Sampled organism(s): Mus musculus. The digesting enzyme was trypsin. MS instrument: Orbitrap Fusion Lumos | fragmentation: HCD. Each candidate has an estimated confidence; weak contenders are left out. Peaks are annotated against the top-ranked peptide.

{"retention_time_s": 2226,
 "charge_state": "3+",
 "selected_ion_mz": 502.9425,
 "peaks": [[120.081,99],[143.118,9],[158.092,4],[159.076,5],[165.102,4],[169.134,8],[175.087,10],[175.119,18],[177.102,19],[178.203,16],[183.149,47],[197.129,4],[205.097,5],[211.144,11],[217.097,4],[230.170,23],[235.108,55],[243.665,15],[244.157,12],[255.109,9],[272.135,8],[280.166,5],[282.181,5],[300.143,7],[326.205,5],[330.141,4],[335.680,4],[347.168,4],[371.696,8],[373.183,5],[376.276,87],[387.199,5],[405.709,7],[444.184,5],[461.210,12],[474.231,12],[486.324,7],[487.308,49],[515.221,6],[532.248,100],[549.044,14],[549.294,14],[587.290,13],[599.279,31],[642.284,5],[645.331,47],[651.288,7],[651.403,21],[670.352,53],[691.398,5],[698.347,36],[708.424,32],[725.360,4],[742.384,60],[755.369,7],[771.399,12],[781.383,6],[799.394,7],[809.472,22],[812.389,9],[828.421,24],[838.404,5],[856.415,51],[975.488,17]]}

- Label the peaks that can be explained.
  120.081 -> imm(F) | 376.276 -> y1 | 670.352 -> a6 | 856.415 -> b8 | 487.308 -> y2-17 | 698.347 -> b6 | 708.424 -> y4 | 599.279 -> b5 | 828.421 -> a8 | 230.170 -> tag ion | 809.472 -> y5 | 651.403 -> y3 | 177.102 -> GF-28 internal | 244.157 -> y2-17^2 | 771.399 -> a7 | 255.109 -> b2-17 | 169.134 -> PV-28 internal | 272.135 -> b2 | 486.324 -> y2-18 | 799.394 -> b7 | 300.143 -> b5^2 | 781.383 -> b7-18 | 373.183 -> b3 | 159.076 -> TG internal | 387.199 -> RTE internal | 691.398 -> y4-17 | 205.097 -> GF internal | 838.404 -> b8-18 | 326.205 -> y3^2 | 197.129 -> PV internal

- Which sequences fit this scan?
  DRTEPVTGFQK[TMT6plex] - near certain

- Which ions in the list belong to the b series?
  b2, b3, b5, b6, b7 and b8.

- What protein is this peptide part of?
  Lipoamide acyltransferase component of branched-chain alpha-keto acid dehydrogenase complex, mitochondrial (Dbt, P53395), residues 251 to 261.

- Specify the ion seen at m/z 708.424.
  Peak at m/z 708.424, assigned y4: the last 4 residues (GFQK), charge 1+.